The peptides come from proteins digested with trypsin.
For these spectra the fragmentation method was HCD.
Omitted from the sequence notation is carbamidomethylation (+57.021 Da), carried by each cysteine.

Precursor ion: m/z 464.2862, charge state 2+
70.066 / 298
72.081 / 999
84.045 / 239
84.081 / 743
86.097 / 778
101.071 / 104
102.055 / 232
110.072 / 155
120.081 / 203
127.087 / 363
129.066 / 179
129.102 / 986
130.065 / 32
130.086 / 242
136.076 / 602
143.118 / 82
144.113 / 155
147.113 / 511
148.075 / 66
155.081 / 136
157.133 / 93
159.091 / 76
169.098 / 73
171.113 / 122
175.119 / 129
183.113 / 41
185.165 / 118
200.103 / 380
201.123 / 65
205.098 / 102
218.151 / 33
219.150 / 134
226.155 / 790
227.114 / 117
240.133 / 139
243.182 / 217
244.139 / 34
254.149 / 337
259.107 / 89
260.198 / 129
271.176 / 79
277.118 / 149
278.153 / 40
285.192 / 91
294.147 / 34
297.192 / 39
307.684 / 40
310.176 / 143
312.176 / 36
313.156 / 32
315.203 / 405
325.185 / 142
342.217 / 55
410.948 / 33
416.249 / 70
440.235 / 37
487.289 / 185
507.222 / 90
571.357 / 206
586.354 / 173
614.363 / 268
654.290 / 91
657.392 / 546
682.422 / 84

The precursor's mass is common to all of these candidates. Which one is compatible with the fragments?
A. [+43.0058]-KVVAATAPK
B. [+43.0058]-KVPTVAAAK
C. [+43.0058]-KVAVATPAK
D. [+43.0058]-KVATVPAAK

It's C: [+43.0058]-KVAVATPAK. How many b and y ions match? 6 for A, 4 for B, 9 for C and 6 for D.

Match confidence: 99%
Fragment assignments: imm(P) at 70.066, imm(V) at 72.081, imm(K-NH3) at 84.081, y1-H2O at 129.102, y1-NH3 at 130.086, a1 at 144.113, y1 at 147.113, y2-NH3 at 201.123, y2 at 218.151, a2 at 243.182, b2-NH3 at 254.149, b2 at 271.176, y3-H2O at 297.192, y3 at 315.203, b3-NH3 at 325.185, b3 at 342.217, y4 at 416.249, y5 at 487.289, y6 at 586.354, y7 at 657.392